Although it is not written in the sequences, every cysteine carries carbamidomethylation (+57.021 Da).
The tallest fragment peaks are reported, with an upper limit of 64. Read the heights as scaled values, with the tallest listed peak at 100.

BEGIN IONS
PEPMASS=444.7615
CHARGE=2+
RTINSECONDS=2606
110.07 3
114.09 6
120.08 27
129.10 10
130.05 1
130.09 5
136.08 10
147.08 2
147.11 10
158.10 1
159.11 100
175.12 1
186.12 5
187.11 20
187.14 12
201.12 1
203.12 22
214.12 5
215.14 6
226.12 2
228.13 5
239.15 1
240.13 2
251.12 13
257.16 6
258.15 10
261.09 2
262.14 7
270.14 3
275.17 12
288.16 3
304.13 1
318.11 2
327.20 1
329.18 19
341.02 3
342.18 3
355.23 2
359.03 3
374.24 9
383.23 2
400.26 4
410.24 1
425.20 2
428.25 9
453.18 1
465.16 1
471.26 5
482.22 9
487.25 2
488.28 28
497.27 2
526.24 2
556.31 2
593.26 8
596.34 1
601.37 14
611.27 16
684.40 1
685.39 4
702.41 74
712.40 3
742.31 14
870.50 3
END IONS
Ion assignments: y1-H2O at 129.10, y1-NH3 at 130.09, y1 at 147.11, a2 at 159.11, int NV-CO at 186.12, b2 at 187.11, int TI-CO at 187.14, int VT at 201.12, int NV at 214.12, int TI at 215.14, int IN at 228.13, y2-H2O at 257.16, y2-NH3 at 258.15, b3-H2O at 270.14, y2 at 275.17, b3 at 288.16, int INV at 327.20, int TIN at 329.18, int NVQ at 342.18, y3 at 374.24, b4-H2O at 383.23, int VTIN at 428.25, y4-NH3 at 471.26, y4 at 488.28, b5-H2O at 497.27, b6-H2O at 596.34, y5 at 601.37, y6-H2O at 684.40, y6-NH3 at 685.39, y6 at 702.41
Possible peptides: {"SVTINVQK": 0.99}
PTMs: none | Formula: C38H69N11O13 | Matched intensity: 68% | Bonds covered: 6 of 7 | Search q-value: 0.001 | Observed mass: 887.508 Da | Peptide ends: one end was not made by the enzyme

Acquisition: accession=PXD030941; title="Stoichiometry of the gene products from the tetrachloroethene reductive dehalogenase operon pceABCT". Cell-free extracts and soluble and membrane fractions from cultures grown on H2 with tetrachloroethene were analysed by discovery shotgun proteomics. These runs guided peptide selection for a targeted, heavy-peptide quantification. Peptides were produced with trypsin as the protease. The mass spectrometer used for acquisition was Orbitrap Exploris 480.